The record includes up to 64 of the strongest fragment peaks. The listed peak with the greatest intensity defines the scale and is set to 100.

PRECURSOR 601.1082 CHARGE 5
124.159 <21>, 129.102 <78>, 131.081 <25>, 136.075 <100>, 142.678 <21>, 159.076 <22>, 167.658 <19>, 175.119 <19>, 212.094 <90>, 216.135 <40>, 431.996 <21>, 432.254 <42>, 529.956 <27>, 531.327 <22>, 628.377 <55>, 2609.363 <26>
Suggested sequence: SASKPEPKEETSYPASAAGDKEIPVTGVR (0.60)
Identified fragments: {"a2": 131.081, "immonium Y": 136.075, "b2": 159.076, "y1": 175.119, "int(SK)": 216.135, "y4": 432.254, "y5": 531.327, "y6": 628.377}

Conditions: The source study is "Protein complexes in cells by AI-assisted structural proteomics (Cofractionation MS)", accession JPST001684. The sample derives from Bacillus subtilis subsp. subtilis str. 168. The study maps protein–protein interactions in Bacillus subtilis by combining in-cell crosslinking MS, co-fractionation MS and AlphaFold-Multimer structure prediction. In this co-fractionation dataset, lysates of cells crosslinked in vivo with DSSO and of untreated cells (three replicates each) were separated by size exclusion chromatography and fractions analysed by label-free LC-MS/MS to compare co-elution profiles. Experimental condition: strain: 168. The sample was digested using trypsin. Instrument: Q Exactive.